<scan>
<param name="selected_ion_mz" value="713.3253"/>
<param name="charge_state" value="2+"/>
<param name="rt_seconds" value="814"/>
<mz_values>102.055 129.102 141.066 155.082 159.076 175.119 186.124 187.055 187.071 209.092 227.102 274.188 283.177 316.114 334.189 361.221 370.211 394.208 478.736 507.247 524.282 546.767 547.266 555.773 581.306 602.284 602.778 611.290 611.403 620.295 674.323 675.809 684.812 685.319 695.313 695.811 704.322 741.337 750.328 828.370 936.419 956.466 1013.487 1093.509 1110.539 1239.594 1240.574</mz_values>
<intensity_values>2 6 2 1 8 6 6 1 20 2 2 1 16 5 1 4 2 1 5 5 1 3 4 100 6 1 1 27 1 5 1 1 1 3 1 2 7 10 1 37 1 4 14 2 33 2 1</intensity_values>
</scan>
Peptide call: GEEPGKSC[Carbamidomethyl]GYSVR
Estimated confidence: 0.99
Mods: carbamidomethylation on C8
Matched intensity: 93%
Cleavages seen: 12 of 12
Source protein: ATP-dependent RNA helicase A (DHX9, Q08211)
Location: 462-474
Taxon: Homo sapiens
Annotation: 102.055 is immonium E, 155.082 is int. PG, 159.076 is a2, 175.119 is y1, 186.124 is int. GK, 187.071 is b2, 209.092 is int. EP-H2O, 227.102 is int. EP, 274.188 is y2, 283.177 is int. PGK, 316.114 is b3, 361.221 is y3, 370.211 is int. PGKS, 478.736 is y8(2+), 507.247 is y9(2+), 524.282 is y4, 546.767 is y10-H2O(2+), 547.266 is y10-H2O(2+) M+1, 555.773 is y10(2+), 581.306 is y5, 611.290 is y11-H2O(2+), 620.295 is y11(2+), 675.809 is y12-H2O(2+), 684.812 is y12(2+), 685.319 is b7, 704.322 is precursor-H2O(2+), 741.337 is y6, 828.370 is y7, 956.466 is y8, 1013.487 is y9, 1093.509 is y10-NH3, 1110.539 is y10

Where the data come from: Sampled organism(s): Homo sapiens. The sample: strain: HepG2; material: cell lysate; extract: biotinylated RNA probe streptavidin pull-down; fraction: gel band 02. The protease here was trypsin. The experiment used Orbitrap Fusion Lumos as its mass spectrometer.